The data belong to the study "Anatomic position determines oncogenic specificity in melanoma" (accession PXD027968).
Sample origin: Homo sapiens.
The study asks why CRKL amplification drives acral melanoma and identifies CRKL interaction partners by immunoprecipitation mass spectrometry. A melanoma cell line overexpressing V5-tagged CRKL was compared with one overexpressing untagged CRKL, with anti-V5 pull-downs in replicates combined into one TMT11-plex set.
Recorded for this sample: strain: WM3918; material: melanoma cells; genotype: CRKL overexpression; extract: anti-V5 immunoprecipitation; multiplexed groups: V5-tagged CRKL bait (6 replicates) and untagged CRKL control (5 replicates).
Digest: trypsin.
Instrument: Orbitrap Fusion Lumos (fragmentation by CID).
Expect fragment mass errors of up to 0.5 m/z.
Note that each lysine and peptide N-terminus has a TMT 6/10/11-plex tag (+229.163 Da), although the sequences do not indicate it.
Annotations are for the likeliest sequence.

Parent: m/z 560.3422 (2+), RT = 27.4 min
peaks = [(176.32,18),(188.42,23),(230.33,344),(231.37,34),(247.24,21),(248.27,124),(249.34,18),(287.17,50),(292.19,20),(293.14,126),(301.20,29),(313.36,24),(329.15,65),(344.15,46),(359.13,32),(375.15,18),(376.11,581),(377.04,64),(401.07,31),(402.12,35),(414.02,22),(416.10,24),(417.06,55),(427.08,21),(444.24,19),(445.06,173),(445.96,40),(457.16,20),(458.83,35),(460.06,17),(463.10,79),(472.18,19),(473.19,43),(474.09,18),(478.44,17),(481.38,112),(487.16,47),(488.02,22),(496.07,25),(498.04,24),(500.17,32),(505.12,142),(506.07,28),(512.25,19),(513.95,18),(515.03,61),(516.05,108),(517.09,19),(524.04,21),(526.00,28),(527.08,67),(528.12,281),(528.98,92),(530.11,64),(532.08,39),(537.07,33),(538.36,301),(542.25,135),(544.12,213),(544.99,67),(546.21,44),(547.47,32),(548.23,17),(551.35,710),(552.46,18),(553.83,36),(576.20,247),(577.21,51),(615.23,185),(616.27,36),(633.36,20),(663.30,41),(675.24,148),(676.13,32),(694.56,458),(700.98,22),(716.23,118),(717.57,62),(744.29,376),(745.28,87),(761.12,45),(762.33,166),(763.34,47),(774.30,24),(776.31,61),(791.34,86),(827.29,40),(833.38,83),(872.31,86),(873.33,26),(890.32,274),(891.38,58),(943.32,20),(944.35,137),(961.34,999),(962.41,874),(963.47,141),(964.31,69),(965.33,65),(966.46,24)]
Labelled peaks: 287.17 -> b1+; 344.15 -> b2+; 359.13 -> y1-NH3+; 376.11 -> y1+; 377.04 -> y1+ isotope; 427.08 -> b3-H2O+; 445.06 -> b3+; 445.96 -> b3+ isotope; 487.16 -> y2-H2O+; 505.12 -> y2+; 506.07 -> y2+ isotope; 544.12 -> b4+; 544.99 -> b4+ isotope; 551.35 -> p-H2O++; 576.20 -> y3+; 577.21 -> y3+ isotope; 615.23 -> b5+; 616.27 -> b5+ isotope; 675.24 -> y4+; 676.13 -> y4+ isotope; 716.23 -> a6+; 744.29 -> b6+; 745.28 -> b6+ isotope; 776.31 -> y5+; 833.38 -> y6+
Possible identities: {"GGTVAEK": "secure, 98%"}
Mods: only the fixed ones
Chemical formula: C43[13C]8H88N10[15N]2O15
Monoisotopic mass: 1118.6701 Da
Precursor mass error: -0.2 ppm
Bond coverage: 6 of 6
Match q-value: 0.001
Precursor neutral mass: 1118.670 Da